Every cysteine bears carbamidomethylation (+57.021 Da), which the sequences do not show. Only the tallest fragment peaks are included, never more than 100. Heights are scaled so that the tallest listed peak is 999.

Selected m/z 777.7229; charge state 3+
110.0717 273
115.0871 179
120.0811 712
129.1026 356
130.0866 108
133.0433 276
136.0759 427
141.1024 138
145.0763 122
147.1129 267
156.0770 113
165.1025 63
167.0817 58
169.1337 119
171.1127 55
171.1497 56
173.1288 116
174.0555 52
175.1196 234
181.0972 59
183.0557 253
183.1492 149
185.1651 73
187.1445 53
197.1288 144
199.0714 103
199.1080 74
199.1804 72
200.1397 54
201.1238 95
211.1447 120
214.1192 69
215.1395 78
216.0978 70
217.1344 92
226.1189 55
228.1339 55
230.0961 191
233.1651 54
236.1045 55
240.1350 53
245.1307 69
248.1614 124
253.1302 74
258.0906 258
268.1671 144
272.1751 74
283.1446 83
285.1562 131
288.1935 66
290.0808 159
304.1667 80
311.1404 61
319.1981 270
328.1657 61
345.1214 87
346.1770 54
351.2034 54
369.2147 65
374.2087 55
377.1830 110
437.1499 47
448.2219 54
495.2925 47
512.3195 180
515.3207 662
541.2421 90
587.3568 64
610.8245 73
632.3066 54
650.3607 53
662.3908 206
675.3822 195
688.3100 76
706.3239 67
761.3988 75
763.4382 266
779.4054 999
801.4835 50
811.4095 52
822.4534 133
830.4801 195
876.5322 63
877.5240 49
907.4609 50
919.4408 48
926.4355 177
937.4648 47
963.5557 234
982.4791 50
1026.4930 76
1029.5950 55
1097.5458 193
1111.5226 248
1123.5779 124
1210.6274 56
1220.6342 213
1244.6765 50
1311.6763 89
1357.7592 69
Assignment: KVNGIYFCEPCSLTFPVATK - 99%
Modifications: only the fixed ones
Chemical formula: C106H163N25O30S2
Monoisotopic mass: 2330.1439 Da
Mass error: +1.3 ppm
Explained intensity: 46%
Bonds covered: 14 of 19
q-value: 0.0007
Measured neutral mass: 2330.147 Da
Residues whose order the peaks leave open: K1-I5, P16-V17
Ion assignments:
y1 147.1129
y2 248.1614
y3 319.1981
y5 515.3207
y6 662.3908
y7 763.4382
y8 876.5322
y9 963.5557
y10 1123.5779
y11 1220.6342
y11^2 610.8245
b5 512.3195
b6 675.3822
b7 822.4534
b8 982.4791
b9 1111.5226
y1-18 129.1026
y1-17 130.0866
y4-17^2 201.1238
b2-17 211.1447
b5-17 495.2925
internal PVA 268.1671
internal NGI 285.1562
internal TFP-18 328.1657
internal PCS 345.1214
internal TFP 346.1770
internal PVAT 369.2147
internal FCE 437.1499
internal NGIY 448.2219
internal PCSLTF 706.3239
immonium F 120.0811
immonium C(cam) 133.0433
immonium Y 136.0759

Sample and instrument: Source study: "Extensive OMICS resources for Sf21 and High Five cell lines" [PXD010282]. The study's record names Spodoptera frugiperda and Trichoplusia ni. Experimental condition: strain: Sf21; material: cells; extract: tryptic peptides, high pH reversed-phase prefractionated; method: MaxQuant Andromeda peak list, HCD FTMS. The proteins were cleaved with trypsin. The peak lists were processed by MaxQuant, which moves fragments of known charge to their 1+ m/z.